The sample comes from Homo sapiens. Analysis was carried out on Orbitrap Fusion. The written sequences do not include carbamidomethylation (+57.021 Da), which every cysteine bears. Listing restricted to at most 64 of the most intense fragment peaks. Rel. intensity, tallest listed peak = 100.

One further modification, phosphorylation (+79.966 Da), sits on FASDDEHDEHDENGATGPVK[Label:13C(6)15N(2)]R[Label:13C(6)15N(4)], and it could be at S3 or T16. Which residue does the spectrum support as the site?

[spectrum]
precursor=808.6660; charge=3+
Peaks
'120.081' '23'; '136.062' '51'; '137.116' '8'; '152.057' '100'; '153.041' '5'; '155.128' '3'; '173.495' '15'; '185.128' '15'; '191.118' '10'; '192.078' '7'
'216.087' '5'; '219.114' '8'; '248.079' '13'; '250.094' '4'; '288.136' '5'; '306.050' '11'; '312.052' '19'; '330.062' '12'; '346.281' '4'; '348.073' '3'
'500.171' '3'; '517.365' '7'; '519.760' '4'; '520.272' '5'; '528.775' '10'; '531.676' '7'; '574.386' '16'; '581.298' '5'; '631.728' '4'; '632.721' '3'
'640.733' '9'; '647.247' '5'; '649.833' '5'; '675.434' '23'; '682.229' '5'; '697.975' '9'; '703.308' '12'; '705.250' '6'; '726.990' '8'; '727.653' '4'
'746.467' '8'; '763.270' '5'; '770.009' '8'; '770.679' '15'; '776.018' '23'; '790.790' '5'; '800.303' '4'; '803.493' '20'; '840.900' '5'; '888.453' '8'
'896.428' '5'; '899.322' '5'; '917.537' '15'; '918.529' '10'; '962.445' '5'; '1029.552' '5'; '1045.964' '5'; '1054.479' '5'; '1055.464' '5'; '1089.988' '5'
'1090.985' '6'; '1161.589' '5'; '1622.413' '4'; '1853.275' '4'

S3 fits y6 at 675.434, y8 at 803.493 and y9 at 917.537; the alternative, T16, fails to. The answer is S3, corresponding to FAS[Phospho]DDEHDEHDENGATGPVK[Label:13C(6)15N(2)]R[Label:13C(6)15N(4)].

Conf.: very strong
Identified fragments: 120.081 [immonium F], 185.128 [y1], 191.118 [a2], 219.114 [b2], 288.136 [b3-H3PO4], 517.365 [y4], 574.386 [y5], 581.298 [y11^2], 640.733 [b11-H3PO4^2], 647.247 [b6-H3PO4], 649.833 [y12^2], 675.434 [y6], 705.250 [b12-H3PO4^2], 746.467 [y7], 776.018 [precursor-H3PO4^3], 790.790 [b14-H3PO4^2], 803.493 [y8], 896.428 [y16-NH3^2], 899.322 [b8-H3PO4], 917.537 [y9], 918.529 [y9 13C], 962.445 [y17^2], 1029.552 [y10-NH3], 1054.479 [y19-H3PO4^2], 1089.988 [y20-H3PO4^2], 1161.589 [y11]